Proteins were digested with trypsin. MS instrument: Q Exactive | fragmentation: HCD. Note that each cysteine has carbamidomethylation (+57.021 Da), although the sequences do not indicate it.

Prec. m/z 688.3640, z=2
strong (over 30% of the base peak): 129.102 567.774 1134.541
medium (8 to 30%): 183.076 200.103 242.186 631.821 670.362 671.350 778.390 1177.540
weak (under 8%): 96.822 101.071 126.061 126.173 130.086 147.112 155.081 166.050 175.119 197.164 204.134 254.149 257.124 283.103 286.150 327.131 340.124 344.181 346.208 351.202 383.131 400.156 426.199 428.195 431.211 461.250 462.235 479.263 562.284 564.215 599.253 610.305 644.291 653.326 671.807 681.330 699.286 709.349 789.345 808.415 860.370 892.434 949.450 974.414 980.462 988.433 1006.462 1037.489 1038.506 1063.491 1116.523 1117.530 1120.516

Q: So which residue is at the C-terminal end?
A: Lysine, symbol K.

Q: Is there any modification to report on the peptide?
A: Nope.

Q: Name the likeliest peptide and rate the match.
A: IKPGGDVFSEAQK [0.99]

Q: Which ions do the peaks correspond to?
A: y1-H2O = 129.102, y11^2 = 567.774, y11 = 1134.541, b2 = 242.186, y12^2 = 631.821, y6 = 709.349, PGGD internal = 327.131, y10 = 1037.489, y1 = 147.112, y7 = 808.415, y5 = 562.284, PGGDV internal = 426.199, y3 = 346.208, y9 = 980.462, y1-NH3 = 130.086, immonium Q = 101.071, y11-H2O = 1116.523
Another precursor seems to contribute: AQGGGGGNPAMQFGK [z=2] - b2 = 200.103, y2 = 204.134, b3 = 257.124, y3 = 351.202, y4 = 479.263, b8 = 599.253, y5 = 610.305, y7 = 778.390, y8 = 892.434, y9 = 949.450, y11 = 1063.491, y12 = 1120.516, y13 = 1177.540